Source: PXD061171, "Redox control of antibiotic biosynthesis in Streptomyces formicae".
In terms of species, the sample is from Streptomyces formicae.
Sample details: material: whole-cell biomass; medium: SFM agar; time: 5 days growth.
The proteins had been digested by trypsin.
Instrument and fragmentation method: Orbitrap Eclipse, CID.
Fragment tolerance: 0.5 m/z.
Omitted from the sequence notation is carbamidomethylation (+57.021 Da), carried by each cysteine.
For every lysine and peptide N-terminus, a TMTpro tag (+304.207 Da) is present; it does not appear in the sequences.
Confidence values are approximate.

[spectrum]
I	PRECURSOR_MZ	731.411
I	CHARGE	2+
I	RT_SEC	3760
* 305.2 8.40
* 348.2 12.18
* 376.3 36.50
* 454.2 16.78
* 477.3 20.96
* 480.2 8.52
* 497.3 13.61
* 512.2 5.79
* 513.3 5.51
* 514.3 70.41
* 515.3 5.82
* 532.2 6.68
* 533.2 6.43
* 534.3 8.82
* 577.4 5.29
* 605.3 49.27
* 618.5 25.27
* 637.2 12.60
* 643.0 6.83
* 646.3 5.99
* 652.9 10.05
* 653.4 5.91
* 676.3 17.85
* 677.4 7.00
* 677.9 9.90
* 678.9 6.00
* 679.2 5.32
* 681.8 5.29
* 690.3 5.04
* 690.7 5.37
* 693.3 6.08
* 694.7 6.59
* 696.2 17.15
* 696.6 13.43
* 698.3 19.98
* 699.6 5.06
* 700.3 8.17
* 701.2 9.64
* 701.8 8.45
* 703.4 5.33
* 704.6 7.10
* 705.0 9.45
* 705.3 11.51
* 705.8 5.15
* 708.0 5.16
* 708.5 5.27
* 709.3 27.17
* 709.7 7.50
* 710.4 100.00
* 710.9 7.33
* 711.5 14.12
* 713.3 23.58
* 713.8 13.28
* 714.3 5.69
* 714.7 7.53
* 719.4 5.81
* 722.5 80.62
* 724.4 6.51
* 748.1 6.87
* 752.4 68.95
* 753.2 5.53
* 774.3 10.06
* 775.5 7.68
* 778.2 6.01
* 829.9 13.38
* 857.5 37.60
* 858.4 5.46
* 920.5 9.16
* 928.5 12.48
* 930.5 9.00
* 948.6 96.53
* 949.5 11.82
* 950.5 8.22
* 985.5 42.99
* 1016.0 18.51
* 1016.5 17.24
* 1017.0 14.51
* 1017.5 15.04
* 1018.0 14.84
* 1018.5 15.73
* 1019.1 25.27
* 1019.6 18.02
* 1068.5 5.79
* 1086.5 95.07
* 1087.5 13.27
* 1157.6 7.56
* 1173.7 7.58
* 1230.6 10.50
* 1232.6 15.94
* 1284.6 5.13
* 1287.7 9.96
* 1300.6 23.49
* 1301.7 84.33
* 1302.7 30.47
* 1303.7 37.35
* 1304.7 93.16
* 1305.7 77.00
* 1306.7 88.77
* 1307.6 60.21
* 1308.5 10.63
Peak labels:
* 348.2 = a1
* 376.3 = b1
* 477.3 = b2
* 497.3 = y6-NH3
* 514.3 = y6
* 515.3 = y6 iso1
* 534.3 = b3
* 577.4 = a4
* 605.3 = b4
* 693.3 = y8-NH3
* 710.4 = y8
* 722.5 = p-H2O 2+
* 724.4 = a5
* 752.4 = b5
* 753.2 = b5 iso1
* 857.5 = y9
* 858.4 = y9 iso1
* 928.5 = y10
* 930.5 = b7-H2O
* 948.6 = b7
* 949.5 = b7 iso1
* 985.5 = y11
* 1068.5 = y12-H2O
* 1086.5 = y12
* 1087.5 = y12 iso1
* 1173.7 = b10
* 1230.6 = b11
* 1287.7 = b12
Sequence: ATGAFPVPGAGGR [near certain]
PTMs: only the fixed ones
Chemical formula: C59[13C]7H105N17[15N]2O18
Share of listed intensity explained: 42%
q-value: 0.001
Protein match: Putative metal-dependent phosphoesterases (PHP family) (KY5_5268, A0A291QFJ5)
Taxon: Streptomyces formicae
Measured neutral mass: 1460.807 Da
Order not fixed by the main ion series: P6-V7, P8-A10